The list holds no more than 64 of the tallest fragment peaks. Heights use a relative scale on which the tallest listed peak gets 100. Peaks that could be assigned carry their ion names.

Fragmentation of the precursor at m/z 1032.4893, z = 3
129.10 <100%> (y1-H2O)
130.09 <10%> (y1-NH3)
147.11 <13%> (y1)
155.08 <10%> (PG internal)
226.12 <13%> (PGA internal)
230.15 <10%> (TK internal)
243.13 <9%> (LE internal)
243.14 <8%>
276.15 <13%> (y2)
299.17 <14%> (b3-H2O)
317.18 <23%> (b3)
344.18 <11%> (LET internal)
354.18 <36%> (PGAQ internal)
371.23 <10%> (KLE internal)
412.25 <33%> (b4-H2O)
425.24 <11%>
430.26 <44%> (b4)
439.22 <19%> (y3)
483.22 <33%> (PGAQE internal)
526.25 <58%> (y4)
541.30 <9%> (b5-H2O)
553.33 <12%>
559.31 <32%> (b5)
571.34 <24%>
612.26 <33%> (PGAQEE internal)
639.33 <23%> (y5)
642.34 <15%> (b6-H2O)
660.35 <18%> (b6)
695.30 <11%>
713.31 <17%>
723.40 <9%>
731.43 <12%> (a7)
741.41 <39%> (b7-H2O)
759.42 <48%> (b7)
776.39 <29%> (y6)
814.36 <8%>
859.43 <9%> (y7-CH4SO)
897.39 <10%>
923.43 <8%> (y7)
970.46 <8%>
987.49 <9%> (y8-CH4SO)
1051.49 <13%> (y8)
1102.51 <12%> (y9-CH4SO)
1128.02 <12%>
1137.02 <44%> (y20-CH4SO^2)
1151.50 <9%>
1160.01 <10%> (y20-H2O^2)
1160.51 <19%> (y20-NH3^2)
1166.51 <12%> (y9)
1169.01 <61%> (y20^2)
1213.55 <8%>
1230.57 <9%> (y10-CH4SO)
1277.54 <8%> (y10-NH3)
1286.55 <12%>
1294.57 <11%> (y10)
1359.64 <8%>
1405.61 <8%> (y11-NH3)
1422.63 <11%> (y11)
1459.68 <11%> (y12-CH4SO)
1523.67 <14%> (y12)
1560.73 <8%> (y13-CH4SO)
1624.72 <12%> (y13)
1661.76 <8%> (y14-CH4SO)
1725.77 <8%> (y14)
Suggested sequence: STKLETVPGAQEETTTQQDQM[+15.9949]HLSYEK
Match confidence: firm
Modifications: oxidation on M21
Monoisotopic mass: 3094.4401 Da
Bond coverage: 19 of 26
Organism: Homo sapiens
Measured neutral mass: 3094.446 Da
Order taken from the database: S1-K3, P8-E13

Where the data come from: The biological material was derived from Homo sapiens. The sample: clinical group: histologically normal; time: fetal; material: heart; extract: basic reversed-phase peptide fractionation; method: basic reversed-phase fractionation, LTQ Orbitrap Elite; fraction: 08. Digested with trypsin. Fragmentation by HCD.